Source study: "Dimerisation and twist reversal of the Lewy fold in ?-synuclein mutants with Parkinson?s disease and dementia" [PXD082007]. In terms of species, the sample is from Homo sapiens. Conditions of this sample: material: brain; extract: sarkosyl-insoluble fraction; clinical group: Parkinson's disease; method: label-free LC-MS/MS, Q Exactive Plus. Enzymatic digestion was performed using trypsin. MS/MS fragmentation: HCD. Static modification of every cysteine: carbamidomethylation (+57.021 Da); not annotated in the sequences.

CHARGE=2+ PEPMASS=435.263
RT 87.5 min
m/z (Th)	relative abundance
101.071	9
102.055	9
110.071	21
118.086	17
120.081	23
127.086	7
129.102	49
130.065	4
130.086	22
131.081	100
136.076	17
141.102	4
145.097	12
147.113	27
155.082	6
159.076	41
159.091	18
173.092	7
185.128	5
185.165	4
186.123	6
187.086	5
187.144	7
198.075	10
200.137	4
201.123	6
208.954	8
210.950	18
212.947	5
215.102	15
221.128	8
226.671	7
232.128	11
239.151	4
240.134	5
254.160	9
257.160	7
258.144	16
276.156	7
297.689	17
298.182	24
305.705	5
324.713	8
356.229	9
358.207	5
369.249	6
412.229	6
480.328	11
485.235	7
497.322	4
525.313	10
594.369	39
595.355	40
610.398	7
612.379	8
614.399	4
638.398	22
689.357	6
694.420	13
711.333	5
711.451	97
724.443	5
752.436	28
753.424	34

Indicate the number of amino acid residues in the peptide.
8 amino acid residues.

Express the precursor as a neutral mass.
That works out to 868.511 Da: (m/z − 1.00728) × 2.

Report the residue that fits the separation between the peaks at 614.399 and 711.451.
The step is 97.052; proline (P) has residue mass 97.053 and matches it.

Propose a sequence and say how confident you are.
SAPRILNV [0.98]

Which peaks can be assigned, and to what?
131.08 is a(2); 711.45 is y(6); 159.08 is b(2); 594.37 is internal PRILN; 752.44 is b(7); 638.40 is b(6); 118.09 is y(1); 215.10 is y(2)-NH3; 694.42 is y(6)-NH3; 480.33 is internal PRIL; 232.13 is y(2); 525.31 is b(5); 356.23 is y(6)++; 412.23 is b(4); 724.44 is a(7); 497.32 is a(5); 614.40 is y(5)